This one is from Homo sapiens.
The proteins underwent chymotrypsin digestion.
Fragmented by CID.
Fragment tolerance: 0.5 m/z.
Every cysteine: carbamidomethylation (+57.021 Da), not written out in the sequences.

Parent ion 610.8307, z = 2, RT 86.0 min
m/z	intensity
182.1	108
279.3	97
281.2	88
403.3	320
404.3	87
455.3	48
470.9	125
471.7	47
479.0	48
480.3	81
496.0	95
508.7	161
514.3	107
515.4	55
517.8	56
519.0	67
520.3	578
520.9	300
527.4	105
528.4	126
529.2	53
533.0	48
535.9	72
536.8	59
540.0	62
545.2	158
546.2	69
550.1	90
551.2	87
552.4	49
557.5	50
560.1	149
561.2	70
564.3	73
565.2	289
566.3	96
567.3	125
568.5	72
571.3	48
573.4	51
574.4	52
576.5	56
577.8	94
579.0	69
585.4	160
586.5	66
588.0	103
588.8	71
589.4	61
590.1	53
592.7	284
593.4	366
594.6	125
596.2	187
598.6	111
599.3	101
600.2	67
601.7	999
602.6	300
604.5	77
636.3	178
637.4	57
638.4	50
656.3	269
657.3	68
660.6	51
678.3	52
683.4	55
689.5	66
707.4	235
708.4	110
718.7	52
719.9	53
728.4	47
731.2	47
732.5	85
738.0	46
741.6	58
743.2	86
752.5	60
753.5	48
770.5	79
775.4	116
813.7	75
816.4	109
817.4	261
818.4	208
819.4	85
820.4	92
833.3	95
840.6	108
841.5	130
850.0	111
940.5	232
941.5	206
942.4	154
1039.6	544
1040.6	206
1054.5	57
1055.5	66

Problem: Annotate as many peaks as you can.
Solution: 182.1 y1, 281.2 y2, 514.3 b5, 565.2 y5, 566.3 y5 isotope, 567.3 b6-H2O, 585.4 b6, 586.5 b6 isotope, 601.7 parent-H2O++, 636.3 y6, 637.4 y6 isotope, 656.3 b7, 657.3 b7 isotope, 707.4 y7, 708.4 y7 isotope, 820.4 y8, 841.5 b9, 940.5 b10, 1039.6 b11, 1040.6 b11 isotope

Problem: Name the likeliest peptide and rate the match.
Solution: TVAELAAGQVVY
Estimated confidence: 0.99
Other contenders: none

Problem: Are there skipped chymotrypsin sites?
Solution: 1, located after L5.